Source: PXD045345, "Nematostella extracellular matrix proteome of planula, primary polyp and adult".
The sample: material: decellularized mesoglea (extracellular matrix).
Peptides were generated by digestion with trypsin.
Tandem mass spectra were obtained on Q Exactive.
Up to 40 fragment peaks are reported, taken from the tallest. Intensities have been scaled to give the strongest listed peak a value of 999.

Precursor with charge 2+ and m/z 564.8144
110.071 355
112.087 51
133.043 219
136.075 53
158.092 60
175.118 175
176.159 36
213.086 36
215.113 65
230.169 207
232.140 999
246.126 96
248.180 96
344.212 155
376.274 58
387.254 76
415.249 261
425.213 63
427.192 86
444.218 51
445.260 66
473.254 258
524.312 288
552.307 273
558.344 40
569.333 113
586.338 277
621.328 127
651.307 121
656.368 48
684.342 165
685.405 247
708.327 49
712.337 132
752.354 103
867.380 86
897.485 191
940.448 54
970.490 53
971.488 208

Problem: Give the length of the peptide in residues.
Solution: 8 residues in total.

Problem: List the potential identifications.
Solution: (tmt)-NEIVPDGR
How sure: confident, 99%

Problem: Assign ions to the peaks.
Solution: 112.087 = imm(R-NH3) | 158.092 = y(1)-NH3 | 175.118 = y(1) | 213.086 = PD internal | 215.113 = y(2)-NH3 | 230.169 = whole tag | 232.140 = y(2) | 344.212 = b(1) | 427.192 = y(4)-NH3 | 444.218 = y(4) | 445.260 = a(2) | 473.254 = b(2) | 558.344 = a(3) | 586.338 = b(3) | 656.368 = y(6) | 685.405 = b(4) | 897.485 = b(6)

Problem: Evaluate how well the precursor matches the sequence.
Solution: The theoretical m/z is 564.8142, which gives an error of +0.4 ppm.

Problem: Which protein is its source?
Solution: Ig-like domain-containing protein (NEMVEDRAFT_v1g80526, A7RGL7), residues 221 to 228.

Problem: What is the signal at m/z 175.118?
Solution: The peak at m/z 175.118 comes from y(1), that is, the last residue (R), charge 1+.

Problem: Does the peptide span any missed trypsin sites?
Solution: None.